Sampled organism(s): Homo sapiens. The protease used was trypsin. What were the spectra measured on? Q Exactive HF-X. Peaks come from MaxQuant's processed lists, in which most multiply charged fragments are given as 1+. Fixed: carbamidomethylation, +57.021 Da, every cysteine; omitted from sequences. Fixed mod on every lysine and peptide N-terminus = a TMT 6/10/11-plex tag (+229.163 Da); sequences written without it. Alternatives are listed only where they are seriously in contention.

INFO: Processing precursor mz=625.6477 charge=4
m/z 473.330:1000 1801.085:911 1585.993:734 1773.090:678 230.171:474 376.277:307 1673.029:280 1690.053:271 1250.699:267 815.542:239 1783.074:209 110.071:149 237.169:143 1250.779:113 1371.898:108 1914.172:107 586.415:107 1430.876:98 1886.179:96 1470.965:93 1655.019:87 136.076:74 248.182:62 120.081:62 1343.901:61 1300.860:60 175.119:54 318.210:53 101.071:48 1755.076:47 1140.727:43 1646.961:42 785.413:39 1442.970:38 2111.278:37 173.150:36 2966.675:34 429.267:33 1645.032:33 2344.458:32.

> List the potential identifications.
KIDQKAVDSQILPK
P(correct): 0.99
Alternative assignments: none found

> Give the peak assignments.
473.330 [y(2)], 1801.085 [b(10)], 1585.993 [b(8)], 1773.090 [a(10)], 230.171 [whole tag], 376.277 [y(1)], 1673.029 [b(9)], 815.542 [b(3)], 1783.074 [b(10)-18], 237.169 [y(2)(2+)], 1371.898 [b(6)], 1914.172 [b(11)], 586.415 [y(3)], 1886.179 [a(11)], 1470.965 [b(7)], 1655.019 [b(9)-18], 1343.901 [a(6)], 1300.860 [b(5)], 101.071 [Imm-Q], 1442.970 [a(7)], 1645.032 [a(9)]

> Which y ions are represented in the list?
y1, y2 and y3.

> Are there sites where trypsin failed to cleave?
It contains 2, located after K1 and K5.

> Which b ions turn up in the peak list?
b3, b5, b6, b7, b8, b9, b10 and b11.